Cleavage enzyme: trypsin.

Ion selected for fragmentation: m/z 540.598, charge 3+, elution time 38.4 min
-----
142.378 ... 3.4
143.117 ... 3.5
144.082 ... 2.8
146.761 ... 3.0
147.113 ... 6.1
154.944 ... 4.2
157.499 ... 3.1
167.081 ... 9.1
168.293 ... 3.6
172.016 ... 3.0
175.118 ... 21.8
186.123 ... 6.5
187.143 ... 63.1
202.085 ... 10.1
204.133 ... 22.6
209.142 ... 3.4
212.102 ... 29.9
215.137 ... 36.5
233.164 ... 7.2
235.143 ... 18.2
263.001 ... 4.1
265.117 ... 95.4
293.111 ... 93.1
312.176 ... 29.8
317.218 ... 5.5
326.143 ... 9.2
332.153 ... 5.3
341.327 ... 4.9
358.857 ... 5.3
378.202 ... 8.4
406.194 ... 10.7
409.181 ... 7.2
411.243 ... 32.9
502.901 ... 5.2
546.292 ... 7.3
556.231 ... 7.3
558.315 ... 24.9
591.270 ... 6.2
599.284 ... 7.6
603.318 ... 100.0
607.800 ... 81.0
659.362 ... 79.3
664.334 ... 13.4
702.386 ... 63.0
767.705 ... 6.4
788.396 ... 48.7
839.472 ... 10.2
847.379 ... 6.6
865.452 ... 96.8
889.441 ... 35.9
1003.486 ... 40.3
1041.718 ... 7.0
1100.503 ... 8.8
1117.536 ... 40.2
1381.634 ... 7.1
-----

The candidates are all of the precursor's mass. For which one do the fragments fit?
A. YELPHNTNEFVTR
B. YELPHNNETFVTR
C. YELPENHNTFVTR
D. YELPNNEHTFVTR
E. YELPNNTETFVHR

Answer: E

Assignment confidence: near certain
Peak identities:
265.117	a2
293.111	b2
607.800	y10(2+)
659.362	y5
788.396	y6
1003.486	y8
1117.536	y9
889.441	y7
411.243	y3
212.102	internal PN
312.176	y2
558.315	y4
175.118	y1
664.334	y11(2+)
406.194	b3
326.143	internal PNN
1100.503	y9-17
378.202	a3
599.284	b5-18
556.231	internal PNNTE